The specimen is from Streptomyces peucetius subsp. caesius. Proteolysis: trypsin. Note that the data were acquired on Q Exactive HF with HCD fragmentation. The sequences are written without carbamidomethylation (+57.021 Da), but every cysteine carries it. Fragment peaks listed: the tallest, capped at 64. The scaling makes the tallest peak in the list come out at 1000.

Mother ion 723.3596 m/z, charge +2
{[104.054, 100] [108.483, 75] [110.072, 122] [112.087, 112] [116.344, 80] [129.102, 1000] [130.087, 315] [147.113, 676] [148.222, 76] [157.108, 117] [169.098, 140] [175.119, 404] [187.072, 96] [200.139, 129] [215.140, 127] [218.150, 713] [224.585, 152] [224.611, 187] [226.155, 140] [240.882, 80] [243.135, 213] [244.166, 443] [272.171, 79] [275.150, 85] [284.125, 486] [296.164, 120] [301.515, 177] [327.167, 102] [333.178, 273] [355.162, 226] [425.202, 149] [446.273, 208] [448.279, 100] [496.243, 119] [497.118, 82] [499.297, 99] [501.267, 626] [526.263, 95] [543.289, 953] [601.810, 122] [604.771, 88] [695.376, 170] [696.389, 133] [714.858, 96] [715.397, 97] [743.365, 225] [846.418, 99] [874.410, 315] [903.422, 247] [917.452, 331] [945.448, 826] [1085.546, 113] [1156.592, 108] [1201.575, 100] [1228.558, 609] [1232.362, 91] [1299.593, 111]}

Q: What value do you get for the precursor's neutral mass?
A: 1444.705 Da, where the mass equals 2 times (m/z − 1.00728).

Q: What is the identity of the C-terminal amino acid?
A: It is lysine (K).

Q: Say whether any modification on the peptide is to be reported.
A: Yes, report deamidation on N5.

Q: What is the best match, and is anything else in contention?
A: RLTGN(deam)AEMAPADAK
P(correct): 0.98

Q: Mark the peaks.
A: y1 = 147.113; y2 = 218.150; y3 = 333.178; y5 = 501.267; y9 = 903.422; b5 = 543.289; b7 = 743.365; b8 = 874.410; b9 = 945.448; b12 = 1228.558; b13 = 1299.593; y1-H2O = 129.102; y1-NH3 = 130.087; y2-H2O = 200.139; b5-NH3 = 526.263; a8 = 846.418; a9 = 917.452; int(AP) = 169.098; int(N(deam)A) = 187.072; int(LT) = 215.140; int(PAD) = 284.125; int(APAD) = 355.162; M immonium = 104.054; R-NH3 immonium = 112.087

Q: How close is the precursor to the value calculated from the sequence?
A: Compared with the calculated m/z (723.3563), the error amounts to +4.6 ppm.

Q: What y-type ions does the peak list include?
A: y1, y2, y3, y5 and y9.

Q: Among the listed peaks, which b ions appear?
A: b5, b7, b8, b9, b12 and b13.

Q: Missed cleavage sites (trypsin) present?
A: Yes: after R1 (1 in all).